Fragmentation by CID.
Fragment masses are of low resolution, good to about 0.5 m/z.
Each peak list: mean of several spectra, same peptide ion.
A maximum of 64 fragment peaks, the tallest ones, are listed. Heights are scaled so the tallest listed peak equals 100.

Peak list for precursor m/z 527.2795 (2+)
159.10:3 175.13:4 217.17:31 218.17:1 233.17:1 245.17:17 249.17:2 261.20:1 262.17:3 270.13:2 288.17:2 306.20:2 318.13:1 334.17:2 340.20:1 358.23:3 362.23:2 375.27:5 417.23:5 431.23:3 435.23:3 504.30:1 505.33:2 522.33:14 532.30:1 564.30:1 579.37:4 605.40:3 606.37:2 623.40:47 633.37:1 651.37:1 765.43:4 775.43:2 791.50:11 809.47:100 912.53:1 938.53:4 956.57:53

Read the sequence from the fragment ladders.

With m/z 527.2795 and charge 2+, the precursor has a neutral mass of 1052.544 Da.

The y ladder begins at 19.018 (water plus a proton) and is read from the C-terminus:
y1 175.13: +156.11 = R
y2 262.17: +87.04 = S
y3 375.27: +113.10 = L/I
y4 522.33: +147.06 = F
y5 623.40: +101.07 = T
y6 809.47: +186.07 = W
y7 956.57: +147.10 = F
Remainder from the last y ion to MH+: 96.98 = P

b fragments, read from the N-terminus, starting with one proton (1.007):
b2 245.17: +244.16 = a gap, perhaps D + E, or F + P, or L/I + M, or M(+15.99) + P
b3 431.23: +186.06 = W
b4 532.30: +101.07 = T

The peptide matched here is PFWTFLSR; its mass is calculated as 1052.544 Da. These steps cannot tell L from I.

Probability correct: 0.99
Assignments:
- 159.10: immonium W
- 175.13: y(1)
- 217.17: a(2)
- 245.17: b(2)
- 262.17: y(2)
- 358.23: y(3)-NH3
- 375.27: y(3)
- 431.23: b(3)
- 505.33: y(4)-NH3
- 522.33: y(4)
- 532.30: b(4)
- 605.40: y(5)-H2O
- 623.40: y(5)
- 791.50: y(6)-H2O
- 809.47: y(6)
- 938.53: y(7)-H2O
- 956.57: y(7)